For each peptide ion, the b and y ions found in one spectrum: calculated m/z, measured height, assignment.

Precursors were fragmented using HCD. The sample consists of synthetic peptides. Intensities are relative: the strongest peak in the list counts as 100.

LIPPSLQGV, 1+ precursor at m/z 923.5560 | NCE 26
227.175 1 b2
303.166 1 y3
324.228 1 b3
416.250 1 y4
421.281 1 b4
508.313 1 b5
600.335 1 y6
621.397 2 b6
697.388 100 y7
749.456 3 b7
806.477 1 b8
810.472 1 y8

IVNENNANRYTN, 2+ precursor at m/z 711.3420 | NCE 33
133.061 43 y1
213.160 100 b2
234.108 41 y2
327.203 42 b3
397.172 6 y3
456.245 12 b4
483.723 1 y8++
513.260 5 b9++
548.244 1 y9++
553.273 21 y4
570.288 5 b5
594.791 1 b10++
605.266 3 y10++
645.315 1 b11++
654.800 1 y11++
667.316 39 y5
684.331 2 b6
738.353 40 y6
755.368 2 b7
852.396 37 y7
966.439 60 y8
1025.512 10 b9
1095.481 32 y9
1188.576 6 b10
1209.524 87 y10
1289.623 3 b11
1308.593 11 y11

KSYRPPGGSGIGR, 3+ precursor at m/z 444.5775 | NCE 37
175.119 11 y1
232.140 3 y2
245.143 1 y5++
345.224 1 y3
350.690 8 y8++
399.217 22 y9++
402.246 4 y4
477.267 5 y10++
489.278 2 y5
494.254 1 b10++
535.299 1 b4
546.299 4 y6
558.799 17 y11++
579.307 1 b12++
602.315 100 y12++
603.321 25 y7
700.374 15 y8
786.426 1 b7
797.426 46 y9
987.501 1 b10

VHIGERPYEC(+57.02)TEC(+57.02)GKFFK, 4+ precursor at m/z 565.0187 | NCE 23
147.113 6 y1
237.135 41 b2
346.696 3 b6++
350.219 10 b3
393.702 5 y6++
414.529 1 b10+++
441.250 2 y3
458.223 1 y7++
508.747 1 y8++
536.283 1 b5
574.597 1 y13+++
588.762 1 y9++
621.290 4 b10++
626.366 4 y5
636.619 34 y15+++
655.298 2 b16+++
671.814 4 b11++
674.313 100 y16+++
704.321 4 b17+++
720.000 3 y17+++
736.335 6 b12++
783.342 2 y12++
786.397 5 y6
915.439 3 y7